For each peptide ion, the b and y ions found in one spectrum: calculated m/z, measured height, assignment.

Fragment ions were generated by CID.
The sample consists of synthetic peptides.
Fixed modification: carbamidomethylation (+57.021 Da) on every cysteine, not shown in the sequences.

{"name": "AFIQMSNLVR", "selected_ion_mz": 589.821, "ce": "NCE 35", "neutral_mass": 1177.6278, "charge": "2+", "ms2": [[1004.523, 34.6, "b(9)"], [960.530, 26.2, "y(8)"], [905.455, 15.9, "b(8)"], [847.445, 81.0, "y(7)"], [792.371, 14.2, "b(7)"], [719.387, 80.4, "y(6)"], [678.328, 24.6, "b(6)"], [554.303, 20.8, "y(9)(2+)"], [501.314, 34.8, "y(4)"], [480.768, 100.0, "y(8)(2+)"], [460.255, 21.8, "b(4)"], [424.226, 11.4, "y(7)(2+)"], [387.271, 23.1, "y(3)"], [360.197, 16.8, "y(6)(2+)"], [332.197, 21.7, "b(3)"], [294.677, 1.6, "y(5)(2+)"], [274.187, 22.9, "y(2)"], [219.113, 20.3, "b(2)"], [175.119, 17.4, "y(1)"]]}

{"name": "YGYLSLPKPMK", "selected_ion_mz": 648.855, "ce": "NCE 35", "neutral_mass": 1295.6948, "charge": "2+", "ms2": [[1150.597, 12.5, "b(10)"], [1133.639, 4.2, "y(10)"], [1076.617, 4.3, "y(9)"], [1019.556, 4.9, "b(9)"], [922.503, 8.8, "b(8)"], [913.554, 37.2, "y(8)"], [800.470, 100.0, "y(7)"], [794.408, 3.3, "b(7)"], [713.438, 31.7, "y(6)"], [697.356, 11.8, "b(6)"], [600.354, 87.5, "y(5)"], [584.271, 17.1, "b(5)"], [575.802, 3.1, "b(10)(2+)"], [567.323, 27.3, "y(10)(2+)"], [538.812, 26.6, "y(9)(2+)"], [510.282, 4.7, "b(9)(2+)"], [503.301, 5.8, "y(4)"], [497.239, 6.3, "b(4)"], [457.281, 7.8, "y(8)(2+)"], [400.739, 1.6, "y(7)(2+)"], [384.155, 40.2, "b(3)"], [375.206, 32.4, "y(3)"], [357.223, 6.1, "y(6)(2+)"], [300.681, 1.5, "y(5)(2+)"], [278.153, 3.1, "y(2)"], [221.092, 3.7, "b(2)"]]}

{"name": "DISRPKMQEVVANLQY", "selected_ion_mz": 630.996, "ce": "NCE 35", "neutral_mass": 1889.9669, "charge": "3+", "ms2": [[1354.715, 0.1, "b(12)"], [1283.678, 0.1, "b(11)"], [1184.609, 0.1, "b(10)"], [1085.541, 0.1, "b(9)"], [1063.542, 0.2, "y(9)"], [956.498, 0.3, "b(8)"], [935.483, 0.1, "y(8)"], [888.477, 0.2, "y(15)(2+)"], [855.454, 100.0, "b(15)(2+)"], [831.935, 1.8, "y(14)(2+)"], [828.440, 0.4, "b(7)"], [806.441, 0.6, "y(7)"], [791.424, 30.2, "b(14)(2+)"], [788.419, 0.5, "y(13)(2+)"], [734.882, 63.5, "b(13)(2+)"], [710.369, 0.7, "y(12)(2+)"], [707.372, 1.1, "y(6)"], [697.399, 0.4, "b(6)"], [677.861, 5.3, "b(12)(2+)"], [661.842, 0.3, "y(11)(2+)"], [642.342, 12.1, "b(11)(2+)"], [608.304, 2.3, "y(5)"], [592.808, 2.6, "b(10)(2+)"], [569.304, 0.5, "b(5)"], [543.274, 0.8, "b(9)(2+)"], [537.267, 0.8, "y(4)"], [478.753, 0.4, "b(8)(2+)"], [472.251, 1.5, "b(4)"], [423.224, 1.1, "y(3)"], [414.723, 0.2, "b(7)(2+)"], [349.203, 0.4, "b(6)(2+)"], [316.150, 0.1, "b(3)"], [310.140, 3.3, "y(2)"], [285.156, 0.2, "b(5)(2+)"], [236.629, 0.1, "b(4)(2+)"], [229.118, 0.5, "b(2)"], [182.081, 2.3, "y(1)"]]}

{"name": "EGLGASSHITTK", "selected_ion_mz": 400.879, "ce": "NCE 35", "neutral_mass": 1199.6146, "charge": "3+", "ms2": [[901.474, 0.2, "y(9)"], [844.452, 0.1, "y(8)"], [773.415, 1.1, "y(7)"], [739.337, 0.2, "b(8)"], [686.383, 0.4, "y(6)"], [602.278, 0.1, "b(7)"], [599.351, 1.1, "y(5)"], [536.293, 20.1, "y(11)(2+)"], [527.762, 1.5, "b(11)(2+)"], [507.783, 7.2, "y(10)(2+)"], [477.238, 0.4, "b(10)(2+)"], [462.292, 2.5, "y(4)"], [451.241, 100.0, "y(9)(2+)"], [428.214, 0.1, "b(5)"], [426.714, 0.8, "b(9)(2+)"], [422.730, 6.1, "y(8)(2+)"], [387.211, 9.5, "y(7)(2+)"], [370.172, 0.9, "b(8)(2+)"], [357.177, 0.8, "b(4)"], [349.208, 1.7, "y(3)"], [343.695, 1.1, "y(6)(2+)"], [300.179, 2.8, "y(5)(2+)"], [300.155, 2.8, "b(3)"], [248.160, 0.6, "y(2)"], [187.071, 3.7, "b(2)"], [175.108, 3.5, "y(3)(2+)"], [147.113, 0.6, "y(1)"]]}

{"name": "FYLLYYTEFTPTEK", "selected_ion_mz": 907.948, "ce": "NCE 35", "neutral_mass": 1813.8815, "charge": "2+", "ms2": [[1668.783, 4.2, "b(13)"], [1667.820, 0.3, "y(13)"], [1539.741, 1.4, "b(12)"], [1504.757, 10.7, "y(12)"], [1438.693, 0.7, "b(11)"], [1391.673, 24.7, "y(11)"], [1341.640, 65.7, "b(10)"], [1278.589, 82.0, "y(10)"], [1240.593, 29.4, "b(9)"], [1115.526, 96.8, "y(9)"], [1093.524, 18.9, "b(8)"], [964.482, 10.3, "b(7)"], [952.462, 58.2, "y(8)"], [863.434, 31.5, "b(6)"], [851.415, 38.5, "y(7)"], [834.414, 2.9, "y(13)(2+)"], [752.882, 6.5, "y(12)(2+)"], [722.372, 39.3, "y(6)"], [700.370, 28.9, "b(5)"], [696.340, 0.7, "y(11)(2+)"], [639.798, 0.9, "y(10)(2+)"], [575.304, 48.6, "y(5)"], [558.266, 1.6, "y(9)(2+)"], [537.307, 14.5, "b(4)"], [476.735, 0.3, "y(8)(2+)"], [474.256, 100.0, "y(4)"], [426.211, 0.2, "y(7)(2+)"], [424.223, 24.8, "b(3)"], [377.203, 3.9, "y(3)"], [311.139, 15.5, "b(2)"], [276.155, 1.0, "y(2)"]]}